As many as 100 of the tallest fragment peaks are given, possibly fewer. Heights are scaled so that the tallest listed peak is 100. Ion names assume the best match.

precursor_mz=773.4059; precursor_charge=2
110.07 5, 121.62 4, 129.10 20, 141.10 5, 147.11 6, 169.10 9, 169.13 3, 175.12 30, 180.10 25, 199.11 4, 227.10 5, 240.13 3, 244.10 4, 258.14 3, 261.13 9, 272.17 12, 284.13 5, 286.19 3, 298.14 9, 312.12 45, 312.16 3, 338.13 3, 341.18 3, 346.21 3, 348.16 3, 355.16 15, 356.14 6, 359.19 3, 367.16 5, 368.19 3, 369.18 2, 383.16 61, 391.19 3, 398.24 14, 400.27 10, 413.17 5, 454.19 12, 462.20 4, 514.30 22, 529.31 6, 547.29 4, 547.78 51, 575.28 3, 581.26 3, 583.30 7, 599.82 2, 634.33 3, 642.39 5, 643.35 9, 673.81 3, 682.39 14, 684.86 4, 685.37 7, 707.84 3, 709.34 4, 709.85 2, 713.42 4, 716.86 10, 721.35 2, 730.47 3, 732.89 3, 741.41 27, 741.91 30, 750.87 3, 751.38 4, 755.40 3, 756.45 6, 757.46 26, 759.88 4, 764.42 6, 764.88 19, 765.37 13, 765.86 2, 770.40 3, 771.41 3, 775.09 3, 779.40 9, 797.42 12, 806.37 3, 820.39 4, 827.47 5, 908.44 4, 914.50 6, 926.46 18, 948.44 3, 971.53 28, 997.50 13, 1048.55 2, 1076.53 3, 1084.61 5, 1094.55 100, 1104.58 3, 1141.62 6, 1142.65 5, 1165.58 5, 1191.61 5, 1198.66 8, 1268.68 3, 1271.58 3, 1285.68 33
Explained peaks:
1285.68  y13
741.91  p-CH4SO^2 isotope
175.12  y1
971.53  y9
741.41  p-CH4SO^2
764.88  p-NH3^2
272.17  y2
400.27  y3
716.86  y14^2
643.35  y13^2
261.13  b2
1198.66  y12
914.50  y8
1141.62  y11
529.31  y4
1084.61  y10
827.47  y7
642.39  y5
547.29  a6
684.86  y14-CH4SO^2
713.42  y6
462.20  b5
341.18  b4-CH4SO
634.33  y13-H2O^2
240.13  internal-LGS-H2O
348.16  b3
575.28  b6
1268.68  y13-NH3
258.14  internal-LGS
599.82  y12^2
Peptide: IM[+15.9949]SGGLGSNALEKPR
Certainty: very strong
Modified residues: oxidation on M2 | Bond coverage: 14 of 14 | Organism: Akkermansia muciniphila

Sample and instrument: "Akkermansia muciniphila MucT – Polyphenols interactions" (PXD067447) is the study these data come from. The material is from Akkermansia muciniphila ATCC BAA-835. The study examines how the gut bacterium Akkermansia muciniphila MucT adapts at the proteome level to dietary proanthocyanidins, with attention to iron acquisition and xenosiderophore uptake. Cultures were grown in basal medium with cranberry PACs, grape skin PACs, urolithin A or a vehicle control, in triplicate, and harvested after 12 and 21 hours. Sample details: strain: MucT (ATCC BAA-835); material: cells; medium: basal medium; treatment: vehicle control; time: 21 h. The protein sample was treated with trypsin for digestion. The fragmentation method was HCD, and the measurements were made on Orbitrap Exploris 480.